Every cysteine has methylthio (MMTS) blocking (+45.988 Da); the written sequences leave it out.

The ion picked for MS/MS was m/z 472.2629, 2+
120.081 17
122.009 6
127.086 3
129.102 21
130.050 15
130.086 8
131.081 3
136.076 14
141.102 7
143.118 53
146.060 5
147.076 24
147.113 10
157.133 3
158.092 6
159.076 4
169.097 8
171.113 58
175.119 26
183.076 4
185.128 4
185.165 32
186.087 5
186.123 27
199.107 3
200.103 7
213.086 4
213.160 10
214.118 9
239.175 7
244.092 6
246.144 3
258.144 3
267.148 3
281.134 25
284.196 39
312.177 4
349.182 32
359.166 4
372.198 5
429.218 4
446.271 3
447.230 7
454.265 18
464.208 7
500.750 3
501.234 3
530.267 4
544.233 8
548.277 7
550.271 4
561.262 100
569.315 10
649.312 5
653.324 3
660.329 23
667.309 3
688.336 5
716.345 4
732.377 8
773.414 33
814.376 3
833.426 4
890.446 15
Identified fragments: 175.119 y1, 349.182 y3, 464.208 y4, 561.262 y5, 281.134 y5++, 660.329 y6, 773.414 y7, 171.113 b2, 284.196 b3, 158.092 y1-NH3, 544.233 y5-NH3, 143.118 a2, 185.165 internal VL-CO, 213.086 internal PD, 213.160 internal VL
Best candidate: AVLVPDSSR (near certain, 99%)
Modified residues: none | Chemical formula: C40H70N12O14 | Calculated monoisotopic mass: 942.5134 Da | Precursor error: -2.3 ppm | Explained intensity: 56% | Backbone bonds with an ion: 6 of 8
Probable co-eluting peptide: NVIAQGTYGTVHR (3+, m/z 472.58): 214.118 b2, 312.177 y2, 569.315 y5, 732.377 y6, 833.426 y7, 890.446 y8

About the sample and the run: Species sampled: Marchantia polymorpha. Digested with trypsin. Measured on Orbitrap Exploris 480 (HCD).